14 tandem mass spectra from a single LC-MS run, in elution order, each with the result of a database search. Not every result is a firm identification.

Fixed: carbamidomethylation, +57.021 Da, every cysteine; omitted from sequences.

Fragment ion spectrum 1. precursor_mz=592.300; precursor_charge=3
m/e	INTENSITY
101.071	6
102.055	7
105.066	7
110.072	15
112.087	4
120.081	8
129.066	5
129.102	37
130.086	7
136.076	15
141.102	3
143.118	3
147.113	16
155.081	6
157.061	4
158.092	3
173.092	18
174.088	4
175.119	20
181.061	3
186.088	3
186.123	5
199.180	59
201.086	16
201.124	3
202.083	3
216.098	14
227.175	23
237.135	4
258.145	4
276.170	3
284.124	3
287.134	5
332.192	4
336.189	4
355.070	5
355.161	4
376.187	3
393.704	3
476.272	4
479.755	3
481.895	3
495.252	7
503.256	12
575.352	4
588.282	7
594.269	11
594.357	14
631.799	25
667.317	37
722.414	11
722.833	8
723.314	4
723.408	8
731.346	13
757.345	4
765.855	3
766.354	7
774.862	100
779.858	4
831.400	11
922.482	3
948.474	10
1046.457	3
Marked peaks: 175.12: y1, 503.26: y4, 479.76: y8++, 588.28: y10++, 631.80: y11++, 667.32: y12++, 731.35: y13++, 774.86: y14++, 831.40: y15++, 227.18: b2, 158.09: y1-NH3, 287.13: y2-NH3, 722.83: y13-NH3++, 765.86: y14-H2O++, 766.35: y14-NH3++, 199.18: a2, 173.09: internal AE-CO, 201.09: internal AE, 201.12: internal LS, 216.10: internal SQ, 101.07: imm. Q, 102.06: imm. E, 112.09: imm. R-NH3
Match: LLSQASGCALRDQAER - high
PTMs: only the fixed ones
Formula: C71H123N25O26S

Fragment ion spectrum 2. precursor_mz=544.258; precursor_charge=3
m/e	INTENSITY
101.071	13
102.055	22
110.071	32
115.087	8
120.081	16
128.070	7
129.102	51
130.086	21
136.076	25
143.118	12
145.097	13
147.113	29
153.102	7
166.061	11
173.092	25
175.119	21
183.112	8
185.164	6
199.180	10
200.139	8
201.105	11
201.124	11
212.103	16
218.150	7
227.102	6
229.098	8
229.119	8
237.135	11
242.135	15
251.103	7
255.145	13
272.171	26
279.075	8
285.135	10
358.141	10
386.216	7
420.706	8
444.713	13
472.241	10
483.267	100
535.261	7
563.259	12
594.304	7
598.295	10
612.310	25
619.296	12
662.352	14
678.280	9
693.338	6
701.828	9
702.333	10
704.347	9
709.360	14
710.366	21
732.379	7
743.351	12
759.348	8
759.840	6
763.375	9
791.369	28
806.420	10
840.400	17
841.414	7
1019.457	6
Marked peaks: 175.12: y1, 272.17: y2, 386.22: y3, 483.27: y4, 242.14: y4++, 612.31: y5, 743.35: y6, 840.40: y7, 420.71: y7++, 701.83: y11++, 759.35: y12++, 229.12: b2, 791.37: b6, 444.71: b7++, 1019.46: b8, 255.15: y2-NH3, 594.30: y5-H2O, 201.12: a2, 763.38: a6, 358.14: internal PME, 563.26: internal N[+0.9840]RYQ, 101.07: imm. Q, 102.06: imm. E, 136.08: imm. Y, 702.33: y11++ isotope
Match: LDN[+0.9840]RYQPMEPNPR - medium; alternatively LDNRYQ[+0.9840]PMEPNPR - very low

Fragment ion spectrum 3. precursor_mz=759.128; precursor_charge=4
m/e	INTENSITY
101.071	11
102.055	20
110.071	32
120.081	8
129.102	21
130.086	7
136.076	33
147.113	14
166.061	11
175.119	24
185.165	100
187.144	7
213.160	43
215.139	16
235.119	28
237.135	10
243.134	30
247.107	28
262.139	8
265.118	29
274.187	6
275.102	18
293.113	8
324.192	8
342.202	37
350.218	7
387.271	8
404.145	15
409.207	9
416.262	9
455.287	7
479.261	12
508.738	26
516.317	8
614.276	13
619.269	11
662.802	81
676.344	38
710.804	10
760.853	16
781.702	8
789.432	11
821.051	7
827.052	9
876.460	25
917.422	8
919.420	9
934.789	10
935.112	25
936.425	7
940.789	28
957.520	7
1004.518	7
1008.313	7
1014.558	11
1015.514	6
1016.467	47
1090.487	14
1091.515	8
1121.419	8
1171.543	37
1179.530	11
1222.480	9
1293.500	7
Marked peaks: 175.12: y1, 274.19: y2, 387.27: y3, 516.32: y4, 676.34: y5, 789.43: y6, 876.46: y7, 1004.52: y8, 1171.54: y20++, 827.05: y21+++, 940.79: y24+++, 213.16: b2, 342.20: b3, 455.29: b4, 324.19: b3-H2O, 185.17: a2, 350.22: internal IVH, 479.26: internal EIVH, 101.07: imm. Q, 102.06: imm. E, 110.07: imm. H
Match: LVEIVHPSQEEDRHSNASQSLCEIVR at M+1 - fairly high
PTMs: only the fixed ones
Formula: C126H206N40O45S

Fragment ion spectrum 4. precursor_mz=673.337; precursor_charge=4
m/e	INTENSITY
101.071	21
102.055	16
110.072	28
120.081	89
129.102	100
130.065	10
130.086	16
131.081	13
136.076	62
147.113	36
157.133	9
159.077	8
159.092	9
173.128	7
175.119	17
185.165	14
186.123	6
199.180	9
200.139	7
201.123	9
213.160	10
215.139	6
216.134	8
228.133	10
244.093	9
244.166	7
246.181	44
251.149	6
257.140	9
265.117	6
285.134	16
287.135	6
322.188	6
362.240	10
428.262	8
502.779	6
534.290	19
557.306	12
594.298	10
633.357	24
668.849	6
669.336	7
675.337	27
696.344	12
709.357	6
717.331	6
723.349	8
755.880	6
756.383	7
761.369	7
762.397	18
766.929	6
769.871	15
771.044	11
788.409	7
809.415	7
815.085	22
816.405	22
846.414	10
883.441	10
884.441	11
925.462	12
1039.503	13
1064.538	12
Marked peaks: 147.11: y1, 362.24: y3, 534.29: y5, 633.36: y6, 762.40: y7, 925.46: y8, 1039.50: y9, 428.26: b4, 557.31: b5, 717.33: b6, 816.41: b7, 594.30: b10++, 696.34: b12++, 769.87: b13++, 883.44: b15++, 129.10: y1-H2O, 130.09: y1-NH3, 761.37: b13-NH3++, 788.41: a7, 173.13: internal TV-CO, 200.14: internal IN-CO, 201.12: internal TV, 216.13: internal SK, 228.13: internal IN, 244.09: internal DQ, 101.07: imm. Q, 102.06: imm. E, 120.08: imm. F, 136.08: imm. Y
Match: RATVECVKDQFGFINYEVGDSKK - high
PTMs: only the fixed ones
Formula: C118H184N32O38S

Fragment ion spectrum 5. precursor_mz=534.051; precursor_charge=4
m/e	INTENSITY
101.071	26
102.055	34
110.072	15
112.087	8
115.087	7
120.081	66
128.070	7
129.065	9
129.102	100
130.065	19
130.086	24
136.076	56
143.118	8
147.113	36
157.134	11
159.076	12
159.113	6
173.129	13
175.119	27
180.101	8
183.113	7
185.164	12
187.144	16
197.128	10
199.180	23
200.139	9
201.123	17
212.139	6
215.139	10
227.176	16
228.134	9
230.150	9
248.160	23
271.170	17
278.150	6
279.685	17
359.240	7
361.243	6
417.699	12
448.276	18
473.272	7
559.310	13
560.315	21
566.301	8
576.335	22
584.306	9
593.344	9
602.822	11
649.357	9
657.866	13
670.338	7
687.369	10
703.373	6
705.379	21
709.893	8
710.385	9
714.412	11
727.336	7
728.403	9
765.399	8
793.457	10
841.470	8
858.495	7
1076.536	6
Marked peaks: 147.11: y1, 248.16: y2, 361.24: y3, 448.28: y4, 576.34: y5, 705.38: y6, 1076.54: y9, 602.82: y10++, 709.89: y12++, 129.10: b2++, 473.27: b4, 714.41: b6, 593.34: b10++, 657.87: b11++, 130.09: y1-NH3, 230.15: y2-H2O, 559.31: y5-NH3, 687.37: y6-H2O, 765.40: y13-NH3++, 228.13: b4-H2O++, 649.36: b11-NH3++, 101.07: imm. Q, 102.06: imm. E, 560.32: y5-NH3 isotope
Match: KKSEIQTLKEEIEQSLTK at M+1 - fairly high
PTMs: none
Formula: C92H162N24O33

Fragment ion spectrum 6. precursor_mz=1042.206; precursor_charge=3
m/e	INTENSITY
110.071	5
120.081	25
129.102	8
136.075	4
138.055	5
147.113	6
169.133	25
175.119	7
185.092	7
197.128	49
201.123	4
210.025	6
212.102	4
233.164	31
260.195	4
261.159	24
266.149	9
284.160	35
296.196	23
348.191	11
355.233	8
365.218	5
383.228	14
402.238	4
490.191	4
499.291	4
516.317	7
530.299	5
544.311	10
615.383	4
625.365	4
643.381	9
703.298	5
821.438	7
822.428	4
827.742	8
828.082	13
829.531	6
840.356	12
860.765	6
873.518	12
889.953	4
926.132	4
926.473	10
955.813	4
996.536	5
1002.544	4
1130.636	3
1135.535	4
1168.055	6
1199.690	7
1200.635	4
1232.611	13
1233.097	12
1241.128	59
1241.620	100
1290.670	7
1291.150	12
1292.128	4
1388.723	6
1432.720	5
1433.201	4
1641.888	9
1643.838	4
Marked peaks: 147.11: y1, 260.20: y2, 516.32: y4, 873.52: y7, 1002.54: y8, 1130.64: y9, 1641.89: y13, 821.44: y13++, 996.54: y16++, 1241.62: y20++, 1291.15: y21++, 926.47: y23+++, 1432.72: y24++, 261.16: b2, 348.19: b3, 544.31: b5, 643.38: b6, 1433.20: b24++, 129.10: y1-H2O, 499.29: y4-NH3, 1232.61: y20-H2O++, 1233.10: y20-NH3++, 625.37: b6-H2O, 233.16: a2, 615.38: a6, 169.13: internal PV-CO, 185.09: internal SP, 197.13: internal PV, 201.12: internal LS, 212.10: internal PN, 266.15: internal SPV-H2O, 284.16: internal SPV, 296.20: internal PVV, 383.23: internal SPVV, 110.07: imm. H, 120.08: imm. F, 136.08: imm. Y
Match: FLSPVVPN[+0.9840]YDNVHPNYHKEPFLQQLK - low; alternatively FLSPVVPNYDN[+0.9840]VHPNYHKEPFLQQLK - very low; alternatively FLSPVVPNYDNVHPNYHKEPFLQQLK at M+1 - very low

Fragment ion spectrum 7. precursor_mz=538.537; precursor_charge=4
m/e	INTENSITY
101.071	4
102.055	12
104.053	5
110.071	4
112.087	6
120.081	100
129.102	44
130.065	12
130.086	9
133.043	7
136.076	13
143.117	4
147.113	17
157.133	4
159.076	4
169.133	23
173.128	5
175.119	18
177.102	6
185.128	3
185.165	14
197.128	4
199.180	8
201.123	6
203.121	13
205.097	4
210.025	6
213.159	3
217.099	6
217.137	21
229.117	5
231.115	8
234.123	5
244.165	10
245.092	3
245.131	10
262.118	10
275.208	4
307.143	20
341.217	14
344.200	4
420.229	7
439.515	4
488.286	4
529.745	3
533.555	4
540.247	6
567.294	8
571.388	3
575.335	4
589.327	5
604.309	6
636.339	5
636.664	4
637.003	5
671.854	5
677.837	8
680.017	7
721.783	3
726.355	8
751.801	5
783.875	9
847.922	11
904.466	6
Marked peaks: 147.11: y1, 307.14: y2, 420.23: y3, 567.29: y4, 726.36: y11++, 783.88: y12++, 847.92: y13++, 904.47: y14++, 636.34: y15+++, 680.02: y16+++, 245.13: b2, 344.20: b3, 671.85: b11++, 129.10: y1-H2O, 130.09: y1-NH3, 217.14: a2, 185.17: internal VI-CO, 201.12: internal DI-CO, 203.12: internal MV-CO, 213.16: internal VI, 229.12: internal DI, 231.12: internal MV, 102.06: imm. E, 104.05: imm. M, 112.09: imm. R-NH3, 120.08: imm. F, 133.04: imm. C(cam)
Match: IMVIKDIEREDIEFICK - high
PTMs: only the fixed ones
Formula: C95H159N23O29S2

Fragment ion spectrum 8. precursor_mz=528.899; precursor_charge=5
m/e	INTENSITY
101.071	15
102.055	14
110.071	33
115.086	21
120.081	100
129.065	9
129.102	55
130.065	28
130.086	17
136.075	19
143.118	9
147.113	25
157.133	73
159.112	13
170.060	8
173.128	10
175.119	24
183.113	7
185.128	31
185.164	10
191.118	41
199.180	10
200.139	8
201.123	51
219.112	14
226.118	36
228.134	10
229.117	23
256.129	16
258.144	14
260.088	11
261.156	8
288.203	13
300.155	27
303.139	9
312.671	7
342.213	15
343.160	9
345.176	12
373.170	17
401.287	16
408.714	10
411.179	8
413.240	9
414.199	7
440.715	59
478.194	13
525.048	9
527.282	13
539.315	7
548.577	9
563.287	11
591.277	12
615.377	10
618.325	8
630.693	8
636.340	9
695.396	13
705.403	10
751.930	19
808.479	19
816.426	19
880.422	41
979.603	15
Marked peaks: 147.11: y1, 979.60: y9, 615.38: y11++, 695.40: y12++, 751.93: y13++, 808.48: y14++, 539.32: y14+++, 705.40: y19+++, 185.13: b2, 300.16: b3, 413.24: b4, 527.28: b5, 129.10: y1-H2O, 130.09: y1-NH3, 157.13: a2, 343.16: internal DIN, 411.18: internal LCH, 101.07: imm. Q, 110.07: imm. H
Match: ALDINPQSSVLLCHIGVVQHALKK - fairly high
PTMs: only the fixed ones
Formula: C117H198N34O33S

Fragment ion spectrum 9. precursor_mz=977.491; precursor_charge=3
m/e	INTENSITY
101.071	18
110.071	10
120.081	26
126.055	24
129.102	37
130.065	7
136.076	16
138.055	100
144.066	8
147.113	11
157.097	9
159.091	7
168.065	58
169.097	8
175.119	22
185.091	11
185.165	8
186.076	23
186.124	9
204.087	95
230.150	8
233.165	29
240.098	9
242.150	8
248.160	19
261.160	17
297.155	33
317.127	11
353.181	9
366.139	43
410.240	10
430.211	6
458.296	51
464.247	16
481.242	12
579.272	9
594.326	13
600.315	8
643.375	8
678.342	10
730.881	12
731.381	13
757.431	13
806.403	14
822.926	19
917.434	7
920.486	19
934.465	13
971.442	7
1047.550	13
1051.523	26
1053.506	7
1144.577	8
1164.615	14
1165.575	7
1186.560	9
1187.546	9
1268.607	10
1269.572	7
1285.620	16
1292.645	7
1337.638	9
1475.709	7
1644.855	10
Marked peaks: 147.11: y1, 248.16: y2, 458.30: y4, 643.38: y6, 757.43: y7, 920.49: y8, 1051.52: y9, 1164.62: y10, 1292.65: y11, 730.88: y13++, 1644.86: y15, 822.93: y15++, 1165.58: y22++, 317.13: b3, 430.21: b4, 600.32: b6, 1186.56: b12, 1285.62: b13, 129.10: y1-H2O, 230.15: y2-H2O, 1268.61: b13-NH3, 297.16: internal PAQ, 353.18: internal PSPA, 410.24: internal PAQI, 481.24: internal PSPAQ, 594.33: internal PSPAQI, 101.07: imm. Q, 136.08: imm. Y, 731.38: y13++ isotope
Match: MGQLGLGNQTDAVPSPAQIMYNGQPITK at M+1 - fairly high
PTMs: none
Formula: C126H205N35O41S2

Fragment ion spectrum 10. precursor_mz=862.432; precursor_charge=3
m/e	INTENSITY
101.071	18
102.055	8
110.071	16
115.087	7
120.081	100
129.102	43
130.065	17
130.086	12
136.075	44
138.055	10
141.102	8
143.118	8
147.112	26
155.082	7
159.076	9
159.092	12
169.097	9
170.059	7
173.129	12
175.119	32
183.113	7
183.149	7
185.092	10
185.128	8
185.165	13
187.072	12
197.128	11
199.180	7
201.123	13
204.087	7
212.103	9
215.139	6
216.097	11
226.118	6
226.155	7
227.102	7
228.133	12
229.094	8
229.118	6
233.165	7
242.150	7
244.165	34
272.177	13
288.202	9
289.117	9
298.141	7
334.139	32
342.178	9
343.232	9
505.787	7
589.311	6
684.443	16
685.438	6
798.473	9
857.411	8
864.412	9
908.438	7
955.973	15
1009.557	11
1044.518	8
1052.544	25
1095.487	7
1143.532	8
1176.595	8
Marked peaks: 175.12: y1, 288.20: y2, 684.44: y6, 798.47: y7, 1052.54: y18++, 187.07: b2, 334.14: b3, 159.08: a2, 101.07: imm. Q, 110.07: imm. H, 120.08: imm. F
Match: DAFFPPLHQFCTNPNNPVTVIR at M+1 - fairly high
PTMs: only the fixed ones
Formula: C118H174N32O32S

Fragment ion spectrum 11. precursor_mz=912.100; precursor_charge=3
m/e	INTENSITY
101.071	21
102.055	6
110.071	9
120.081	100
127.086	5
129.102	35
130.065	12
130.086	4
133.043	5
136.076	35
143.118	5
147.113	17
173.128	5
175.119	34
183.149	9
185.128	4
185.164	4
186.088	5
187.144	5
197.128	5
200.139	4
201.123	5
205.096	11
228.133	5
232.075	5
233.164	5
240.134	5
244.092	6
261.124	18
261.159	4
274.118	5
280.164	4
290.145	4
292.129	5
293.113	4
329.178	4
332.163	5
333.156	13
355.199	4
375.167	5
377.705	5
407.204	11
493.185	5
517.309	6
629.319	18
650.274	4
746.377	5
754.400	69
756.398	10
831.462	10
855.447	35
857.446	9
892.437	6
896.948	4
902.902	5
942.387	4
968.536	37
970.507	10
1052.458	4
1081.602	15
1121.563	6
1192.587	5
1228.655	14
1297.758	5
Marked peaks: 175.12: y1, 407.20: y3, 329.18: y5++, 754.40: y6, 377.71: y6++, 855.45: y7, 968.54: y8, 1081.60: y9, 205.10: b2, 292.13: b3, 650.27: b6, 942.39: b8, 274.12: b3-H2O, 375.17: b4-H2O, 186.09: internal GQ, 232.08: internal AC, 233.16: internal FI-CO, 261.16: internal FI, 293.11: internal EY, 333.16: internal FGQ, 493.19: internal CFGQ, 101.07: imm. Q, 102.06: imm. E, 110.07: imm. H, 120.08: imm. F, 133.04: imm. C(cam), 136.08: imm. Y
Match: FGSTQEYEACFGQFILTPHIMTR at M+1 - fairly high
PTMs: only the fixed ones
Formula: C123H181N31O36S2

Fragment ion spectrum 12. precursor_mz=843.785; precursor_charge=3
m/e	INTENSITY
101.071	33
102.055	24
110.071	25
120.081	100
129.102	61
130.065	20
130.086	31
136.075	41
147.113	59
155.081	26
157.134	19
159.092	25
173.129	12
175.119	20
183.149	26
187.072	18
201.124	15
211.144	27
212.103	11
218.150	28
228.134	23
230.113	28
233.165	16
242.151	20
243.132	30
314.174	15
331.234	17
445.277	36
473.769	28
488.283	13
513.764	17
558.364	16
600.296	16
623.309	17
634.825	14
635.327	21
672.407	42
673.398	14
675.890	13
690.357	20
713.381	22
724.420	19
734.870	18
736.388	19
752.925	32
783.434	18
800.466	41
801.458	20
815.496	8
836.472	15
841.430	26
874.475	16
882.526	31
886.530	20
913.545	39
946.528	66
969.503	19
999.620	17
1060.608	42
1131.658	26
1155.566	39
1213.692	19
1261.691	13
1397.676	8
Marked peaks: 147.11: y1, 218.15: y2, 331.23: y3, 445.28: y4, 558.36: y5, 672.41: y6, 800.47: y7, 913.55: y8, 1060.61: y9, 1131.66: y10, 600.30: b6, 713.38: b7, 841.43: b8, 969.50: b9, 513.76: b10++, 1155.57: b11, 634.83: b12++, 1397.68: b13, 734.87: b14++, 129.10: y1-H2O, 130.09: y1-NH3, 201.12: y2-NH3, 783.43: y7-NH3, 120.08: b3-H2O++, 690.36: b13-H2O++, 187.07: internal GE, 228.13: internal NL, 242.15: internal LQ, 243.13: internal EL, 314.17: internal LEA, 101.07: imm. Q, 102.06: imm. E, 635.33: b12++ isotope
Match: KGAIDDLQQGELEAFIQNLNLAK at M+1 - fairly high
PTMs: none
Formula: C111H182N30O37

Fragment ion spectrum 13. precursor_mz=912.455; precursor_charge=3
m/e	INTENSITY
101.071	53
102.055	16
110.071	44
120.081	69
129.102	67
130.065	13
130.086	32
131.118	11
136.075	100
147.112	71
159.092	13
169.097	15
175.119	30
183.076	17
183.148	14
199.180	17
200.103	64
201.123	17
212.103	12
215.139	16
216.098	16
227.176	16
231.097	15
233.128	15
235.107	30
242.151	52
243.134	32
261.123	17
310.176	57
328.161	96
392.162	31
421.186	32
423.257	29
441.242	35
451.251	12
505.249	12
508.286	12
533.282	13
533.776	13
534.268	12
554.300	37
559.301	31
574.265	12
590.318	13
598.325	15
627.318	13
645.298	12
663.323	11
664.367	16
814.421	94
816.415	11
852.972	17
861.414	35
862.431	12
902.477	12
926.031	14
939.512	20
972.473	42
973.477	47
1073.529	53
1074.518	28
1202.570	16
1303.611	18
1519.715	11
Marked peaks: 147.11: y1, 310.18: y2, 423.26: y3, 554.30: y4, 814.42: y6, 972.47: y8, 1073.53: y9, 1202.57: y10, 1303.61: y11, 200.10: b2, 328.16: b3, 441.24: b4, 627.32: b5, 861.41: b7, 129.10: y1-H2O, 130.09: y1-NH3, 183.08: b2-NH3, 199.18: internal II-CO, 215.14: internal IE-CO, 216.10: internal SQ, 227.18: internal II, 231.10: internal TE, 233.13: internal PY-CO, 235.11: internal YA, 242.15: internal QL, 243.13: internal IE, 261.12: internal PY, 392.16: internal PYM, 421.19: internal WYA, 505.25: internal PYML, 534.27: internal LWYA, 101.07: imm. Q, 102.06: imm. E, 136.08: imm. Y, 159.09: imm. W, 973.48: y8 isotope
Match: AQQLWYAIIESQTETGTPYMLYK at M+1 - fairly high
PTMs: none
Formula: C126H188N28O38S

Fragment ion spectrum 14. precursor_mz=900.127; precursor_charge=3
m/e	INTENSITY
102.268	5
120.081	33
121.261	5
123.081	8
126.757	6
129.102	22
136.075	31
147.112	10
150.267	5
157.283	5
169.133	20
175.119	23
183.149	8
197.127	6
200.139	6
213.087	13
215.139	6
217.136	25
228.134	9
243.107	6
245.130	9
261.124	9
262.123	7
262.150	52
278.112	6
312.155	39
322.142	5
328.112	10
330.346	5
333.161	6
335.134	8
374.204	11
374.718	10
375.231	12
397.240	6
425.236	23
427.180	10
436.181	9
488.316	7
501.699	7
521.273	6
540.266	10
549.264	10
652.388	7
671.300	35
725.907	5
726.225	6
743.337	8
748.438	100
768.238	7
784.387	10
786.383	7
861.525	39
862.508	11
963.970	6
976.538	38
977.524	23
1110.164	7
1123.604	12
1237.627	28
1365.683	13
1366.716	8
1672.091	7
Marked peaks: 175.12: y1, 262.15: y2, 375.23: y3, 488.32: y4, 748.44: y6, 374.72: y6++, 861.53: y7, 976.54: y8, 1123.60: y9, 245.13: b2, 671.30: b6, 784.39: b7, 217.14: a2, 197.13: internal IT-H2O, 200.14: internal NI-CO, 213.09: internal DP, 215.14: internal IT, 228.13: internal NI, 243.11: internal QN, 261.12: internal PY, 278.11: internal YN, 312.16: internal PDV, 328.11: internal DPD, 335.13: internal GYN, 374.20: internal LPY, 425.24: internal PDVI, 427.18: internal DPDV, 436.18: internal TGYN, 120.08: imm. F, 136.08: imm. Y
Match: IMDPDVITGYNIQNFDLPYLISR at M+1 - fairly high
PTMs: none
Formula: C123H189N29O37S

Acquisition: Sample source (organism): Homo sapiens. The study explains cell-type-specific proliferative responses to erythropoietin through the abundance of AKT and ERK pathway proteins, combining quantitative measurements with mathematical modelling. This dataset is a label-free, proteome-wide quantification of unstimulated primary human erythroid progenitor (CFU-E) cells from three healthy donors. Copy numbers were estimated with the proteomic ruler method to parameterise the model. Conditions of this sample: strain: primary erythroid progenitor (CFU-E) cells; material: whole cell lysate; clinical group: healthy donor; treatment: unstimulated, growth factor deprived; method: label-free LC-MS/MS, Q Exactive. Digestion was done with trypsin. Fragmentation | HCD.